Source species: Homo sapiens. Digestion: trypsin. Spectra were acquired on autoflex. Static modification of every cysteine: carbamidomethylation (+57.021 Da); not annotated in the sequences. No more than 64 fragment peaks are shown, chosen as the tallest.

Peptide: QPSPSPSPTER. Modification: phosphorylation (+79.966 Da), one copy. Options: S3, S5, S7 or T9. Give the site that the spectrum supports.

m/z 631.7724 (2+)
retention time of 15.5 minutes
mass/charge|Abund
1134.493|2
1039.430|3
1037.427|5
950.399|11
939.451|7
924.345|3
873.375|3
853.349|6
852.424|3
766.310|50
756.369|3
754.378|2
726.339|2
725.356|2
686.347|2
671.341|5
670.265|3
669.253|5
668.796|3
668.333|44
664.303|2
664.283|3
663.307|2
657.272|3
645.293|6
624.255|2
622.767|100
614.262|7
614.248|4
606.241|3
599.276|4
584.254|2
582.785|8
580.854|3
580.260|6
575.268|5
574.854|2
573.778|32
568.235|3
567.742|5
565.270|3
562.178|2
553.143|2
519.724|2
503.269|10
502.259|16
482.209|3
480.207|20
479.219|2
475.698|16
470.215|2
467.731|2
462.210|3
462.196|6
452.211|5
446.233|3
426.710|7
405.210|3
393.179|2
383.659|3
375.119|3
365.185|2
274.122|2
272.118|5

y6++ at 383.659, y5 at 669.253 and y6 at 766.310: consistent with S7, not with S5. Take y3 at 405.210 and y4 at 502.259: this evidence fits S7 and not T9. Supporting ion data: y8++ at 475.698, y6 at 766.310 and y8 at 950.399. Fit: S7, not S3. Site assignment: S7 (QPSPSPS(+79.97)PTER).

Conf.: confident, 99%
Ions assigned: 405.21 (y3 +TER), 502.26 (y4 +P), 669.25 (y5 +S(+79.97)), 766.31 (y6 +P), 383.66 (y6++), 853.35 (y7 +S), 950.40 (y8 +P), 475.70 (y8++), 1037.43 (y9 +S), 1134.49 (y10 +P), 567.74 (y10++), 668.33 (y6-H3PO4), 852.42 (y8-H3PO4), 426.71 (y8-H3PO4++), 939.45 (y9-H3PO4), 393.18 (b4-NH3), 479.22 (b5-H2O), 480.21 (b5-NH3), 663.31 (b7-H3PO4), 582.79 (precursor-H3PO4++), 622.77 (precursor-H2O++)